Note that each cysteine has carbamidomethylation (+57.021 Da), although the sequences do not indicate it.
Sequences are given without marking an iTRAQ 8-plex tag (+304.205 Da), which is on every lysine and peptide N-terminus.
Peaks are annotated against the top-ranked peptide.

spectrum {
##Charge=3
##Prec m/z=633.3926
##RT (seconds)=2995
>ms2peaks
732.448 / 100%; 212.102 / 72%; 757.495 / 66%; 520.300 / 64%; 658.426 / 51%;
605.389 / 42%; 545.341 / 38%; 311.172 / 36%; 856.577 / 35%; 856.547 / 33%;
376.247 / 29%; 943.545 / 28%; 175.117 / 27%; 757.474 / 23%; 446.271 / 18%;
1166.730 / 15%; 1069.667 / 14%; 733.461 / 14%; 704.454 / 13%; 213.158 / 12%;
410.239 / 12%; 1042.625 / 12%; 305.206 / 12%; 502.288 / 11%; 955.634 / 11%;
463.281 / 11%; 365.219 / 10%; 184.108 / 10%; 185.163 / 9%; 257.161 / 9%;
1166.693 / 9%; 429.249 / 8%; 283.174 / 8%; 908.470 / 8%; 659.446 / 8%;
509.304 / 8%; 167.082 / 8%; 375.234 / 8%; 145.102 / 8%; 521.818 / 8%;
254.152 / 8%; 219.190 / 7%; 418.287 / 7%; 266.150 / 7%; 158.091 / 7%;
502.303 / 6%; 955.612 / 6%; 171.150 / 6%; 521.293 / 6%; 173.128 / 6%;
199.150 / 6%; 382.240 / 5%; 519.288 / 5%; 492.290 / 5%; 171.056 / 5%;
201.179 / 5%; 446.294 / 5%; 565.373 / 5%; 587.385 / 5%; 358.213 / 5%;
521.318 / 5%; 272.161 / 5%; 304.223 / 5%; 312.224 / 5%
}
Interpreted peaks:
175.12 y1 +R
375.23 y3 +TV
446.27 y4 +A
545.34 y5 +V
658.43 y6 +L
757.50 y7 +V
856.55 y8 +V
955.63 y9 +V
1069.67 y10 +N
1166.73 y11 +P
376.25 b1 +A
463.28 b2 +S
520.30 b3 +G
732.45 b5 +LV
943.55 b7 +PN
1042.63 b8 +V
158.09 y1-NH3
257.16 y2-NH3
358.21 y3-NH3
429.25 y4-NH3
502.29 b3-H2O
704.45 a5
184.11 int PN-CO
185.16 int LV-CO
212.10 int PN
213.16 int LV
254.15 int VAT-H2O
272.16 int VAT
311.17 int VPN
410.24 int VPNV
509.30 int PNVVV
Rank 1: ASGLVPNVVVLVATVR
Confidence in the match: firm, 99%
PTMs: only the fixed ones | Elemental formula: C79[13C]7H152N23[15N]O23 | Error: -5.7 ppm | Explained intensity: 71% | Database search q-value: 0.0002 | Source protein: Monofunctional C1-tetrahydrofolate synthase, mitochondrial (Mthfd1l, Q3V3R1) | Precursor neutral mass: 1897.156 Da | Order not shown by the fragments: L4-V5, T14-V15

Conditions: This sample is of Mus musculus origin. Conditions of this sample: material: cultured fibroblast cells; time: 24 h treatment; medium: DMEM with 10% fetal bovine serum; mixed in run: normal NIH-3T3 and Ras-transformed NIH-3T3 cells treated with vehicle (DMSO), geldanamycin, PU-H71 or pochoxime A. Enzyme: trypsin. Instrument of acquisition: TripleTOF 5600.